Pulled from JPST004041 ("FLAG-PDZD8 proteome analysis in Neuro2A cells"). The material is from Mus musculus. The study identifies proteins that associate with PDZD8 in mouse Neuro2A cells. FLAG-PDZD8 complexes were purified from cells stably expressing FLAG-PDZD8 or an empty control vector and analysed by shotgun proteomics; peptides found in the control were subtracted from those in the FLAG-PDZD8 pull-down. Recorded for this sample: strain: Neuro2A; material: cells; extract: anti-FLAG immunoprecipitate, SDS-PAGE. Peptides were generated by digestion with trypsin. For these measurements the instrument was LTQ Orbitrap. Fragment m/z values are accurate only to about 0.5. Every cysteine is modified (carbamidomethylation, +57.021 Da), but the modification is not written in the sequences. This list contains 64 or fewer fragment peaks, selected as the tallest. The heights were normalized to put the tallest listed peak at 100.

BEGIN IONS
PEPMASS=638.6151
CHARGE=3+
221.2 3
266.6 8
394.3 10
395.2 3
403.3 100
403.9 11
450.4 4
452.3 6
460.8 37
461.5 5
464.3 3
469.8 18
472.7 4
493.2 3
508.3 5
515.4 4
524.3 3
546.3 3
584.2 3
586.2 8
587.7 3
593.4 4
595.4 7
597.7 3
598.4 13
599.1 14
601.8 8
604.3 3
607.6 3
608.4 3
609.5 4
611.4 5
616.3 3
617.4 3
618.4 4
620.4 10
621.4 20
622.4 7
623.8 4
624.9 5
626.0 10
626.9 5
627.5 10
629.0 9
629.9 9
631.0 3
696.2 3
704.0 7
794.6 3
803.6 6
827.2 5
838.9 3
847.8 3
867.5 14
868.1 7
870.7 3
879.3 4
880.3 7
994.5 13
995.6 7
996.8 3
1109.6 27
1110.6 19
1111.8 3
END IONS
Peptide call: YGATDRSQDDSGENRSR, 99%
Molecular formula: C73H116N28O33; Bond coverage: 9 of 16; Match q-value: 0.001; Source protein: RNA-binding protein 10 (Rbm10, Q99KG3); Residues: 16-32; Taxon: Mus musculus; Measured neutral mass: 1912.823 Da; Residues whose order the peaks leave open: Y1-G2, A3-D5, S7-Q8, N14-R17
Fragment assignments: 221.2 is b2, 266.6 is y4^2+, 403.3 is y7^2+, 460.8 is y8^2+, 469.8 is y12^3+, 508.3 is b5, 599.1 is b11^2+, 626.0 is y11^2+, 627.5 is b12^2+, 704.0 is y12^2+, 879.3 is b8, 994.5 is b9, 995.6 is b9 iso1, 1109.6 is b10, 1110.6 is b10 iso1